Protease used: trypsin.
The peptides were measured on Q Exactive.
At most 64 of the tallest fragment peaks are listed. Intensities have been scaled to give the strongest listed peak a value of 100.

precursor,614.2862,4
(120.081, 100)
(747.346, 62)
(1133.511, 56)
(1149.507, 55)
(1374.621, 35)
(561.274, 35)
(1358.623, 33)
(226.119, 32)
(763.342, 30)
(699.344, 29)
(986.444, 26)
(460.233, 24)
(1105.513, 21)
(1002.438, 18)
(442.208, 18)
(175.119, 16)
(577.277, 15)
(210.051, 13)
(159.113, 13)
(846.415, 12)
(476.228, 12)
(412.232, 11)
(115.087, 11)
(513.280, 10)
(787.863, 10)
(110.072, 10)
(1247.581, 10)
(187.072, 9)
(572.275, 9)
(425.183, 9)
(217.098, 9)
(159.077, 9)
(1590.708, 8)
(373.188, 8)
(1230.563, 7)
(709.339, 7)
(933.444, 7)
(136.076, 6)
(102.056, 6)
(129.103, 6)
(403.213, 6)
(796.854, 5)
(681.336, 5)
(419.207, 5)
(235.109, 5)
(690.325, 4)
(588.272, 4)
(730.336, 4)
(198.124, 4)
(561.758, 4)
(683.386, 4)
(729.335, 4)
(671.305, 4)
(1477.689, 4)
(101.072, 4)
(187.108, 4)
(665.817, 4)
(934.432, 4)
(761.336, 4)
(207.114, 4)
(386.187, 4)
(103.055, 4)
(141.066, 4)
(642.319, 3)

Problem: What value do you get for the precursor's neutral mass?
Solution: 2453.116 Da, i.e. (m/z − 1.00728) × 4.

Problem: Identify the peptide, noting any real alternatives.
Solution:
#1 RFM[Oxidation]HHYNFPQFSVGETGPMR 0.98

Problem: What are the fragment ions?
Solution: 101.072: immonium Q; 102.056: immonium E; 110.072: immonium H; 120.081: immonium F; 136.076: immonium Y; 141.066: int TG-H2O; 159.077: int TG; 159.113: int SV-CO; 175.119: y1; 187.072: int GE; 187.108: int SV; 198.124: int PQ-CO; 207.114: int FS-CO; 217.098: int FS-H2O; 226.119: int PQ; 235.109: int FS; 373.188: int FPQ; 386.187: y3-NH3; 403.213: y3; 425.183: int YNF; 460.233: y4; 588.272: b4; 690.325: y6; 729.335: y7-H2O; 747.346: y7; 846.415: y8; 933.444: y9; 1002.438: b7; 1149.507: b8; 1374.621: b10; 1590.708: b12-H2O

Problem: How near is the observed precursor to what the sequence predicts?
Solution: Since the calculated m/z is 614.2862, the error works out to 0.0 ppm.

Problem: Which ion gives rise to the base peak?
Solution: m/z 120.081 is identified as immonium F, representing the immonium ion of phenylalanine.

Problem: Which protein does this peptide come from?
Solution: Polyribonucleotide nucleotidyltransferase (pnp, P50849), residues 376 to 395.